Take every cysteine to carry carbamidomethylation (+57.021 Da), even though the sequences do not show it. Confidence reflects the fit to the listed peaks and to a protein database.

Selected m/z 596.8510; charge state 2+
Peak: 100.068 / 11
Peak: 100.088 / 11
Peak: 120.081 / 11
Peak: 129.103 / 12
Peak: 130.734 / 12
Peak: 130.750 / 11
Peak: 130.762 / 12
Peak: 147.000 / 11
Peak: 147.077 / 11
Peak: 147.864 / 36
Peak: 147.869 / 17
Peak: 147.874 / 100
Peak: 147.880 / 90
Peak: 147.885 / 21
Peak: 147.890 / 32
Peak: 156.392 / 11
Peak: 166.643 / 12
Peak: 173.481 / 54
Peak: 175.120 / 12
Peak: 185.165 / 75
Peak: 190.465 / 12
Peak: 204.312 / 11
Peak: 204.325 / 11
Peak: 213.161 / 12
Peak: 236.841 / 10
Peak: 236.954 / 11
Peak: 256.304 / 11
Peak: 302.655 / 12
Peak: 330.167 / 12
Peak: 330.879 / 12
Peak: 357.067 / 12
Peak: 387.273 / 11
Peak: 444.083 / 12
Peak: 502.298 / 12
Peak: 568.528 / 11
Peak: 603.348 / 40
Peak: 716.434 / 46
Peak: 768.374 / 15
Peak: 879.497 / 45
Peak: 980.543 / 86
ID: VLTYLTDLVR
Conf.: very high, 99%
Alternatives: none found
Modifications: none
Molecular formula: C55H93N13O16
Calculated mass: 1191.6863 Da
Mass error: +0.9 ppm
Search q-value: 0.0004
Taxon: Nitratidesulfovibrio vulgaris
Measured neutral mass: 1191.687 Da
Order taken from the database: V1-L2, L8-V9
What each peak is: 175.12 is y1 +R, 387.27 is y3 +LV, 502.30 is y4 +D, 603.35 is y5 +T, 716.43 is y6 +L, 879.50 is y7 +Y, 980.54 is y8 +T, 213.16 is b2 +VL, 185.17 is a2, 330.17 is internal-LTD

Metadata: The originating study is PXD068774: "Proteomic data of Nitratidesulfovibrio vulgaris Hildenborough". Organism(s): Nitratidesulfovibrio vulgaris str. Hildenborough. Recorded for this sample: strain: Hildenborough DSM 644; material: whole cell pellet; treatment: no sulfamethoxazole; dose: 0 µM; medium: hydrogen, acetate, sulfate; time: day 31, late stationary phase; extract: tryptic digest of crude extract. The peptides result from digestion with trypsin. Note that the data were acquired on Orbitrap Fusion with HCD fragmentation.